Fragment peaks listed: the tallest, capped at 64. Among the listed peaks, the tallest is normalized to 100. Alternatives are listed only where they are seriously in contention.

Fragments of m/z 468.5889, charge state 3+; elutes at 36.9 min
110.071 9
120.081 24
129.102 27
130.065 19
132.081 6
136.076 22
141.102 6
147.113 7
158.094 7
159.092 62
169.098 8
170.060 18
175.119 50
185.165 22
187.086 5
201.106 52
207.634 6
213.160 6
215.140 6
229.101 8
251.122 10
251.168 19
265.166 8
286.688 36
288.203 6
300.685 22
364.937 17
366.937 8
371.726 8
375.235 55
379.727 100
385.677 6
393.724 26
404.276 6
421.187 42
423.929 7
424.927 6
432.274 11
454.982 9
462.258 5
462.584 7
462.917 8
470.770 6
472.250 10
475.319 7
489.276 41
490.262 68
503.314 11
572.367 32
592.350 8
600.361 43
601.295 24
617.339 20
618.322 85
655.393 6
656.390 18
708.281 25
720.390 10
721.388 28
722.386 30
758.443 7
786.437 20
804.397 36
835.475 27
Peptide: RKFPAWQN[Deamidated]SIR
Chance of being right: 75%
Lower-ranked matches: RKFPAWQ[Deamidated]NSIR (prob. 20%)
Precursor neutral mass: 1402.745 Da
Labelled peaks (first sequence): y5 at 618.322 | y4 at 490.262 | immonium W at 159.092 | y3 at 375.235 | y1 at 175.119 | b5 at 600.361 | y6 at 804.397 | a5 at 572.367 | b6^2 at 393.724 | y5-NH3 at 601.295 | immonium F at 120.081 | b5^2 at 300.685 | b6 at 786.437 | b3 at 432.274 | y4-H2O at 472.250 | b4^2 at 265.166 | precursor-NH3^3 at 462.917 | int(PA) at 169.098 | a6 at 758.443 | precursor-H2O^3 at 462.584 | y1-NH3 at 158.094 | a3 at 404.276 | y2 at 288.203 | int(PA-CO) at 141.102 | b3-H2O^2 at 207.634

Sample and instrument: Sample origin: Homo sapiens. Protein cleavage by trypsin. Fragmentation = HCD.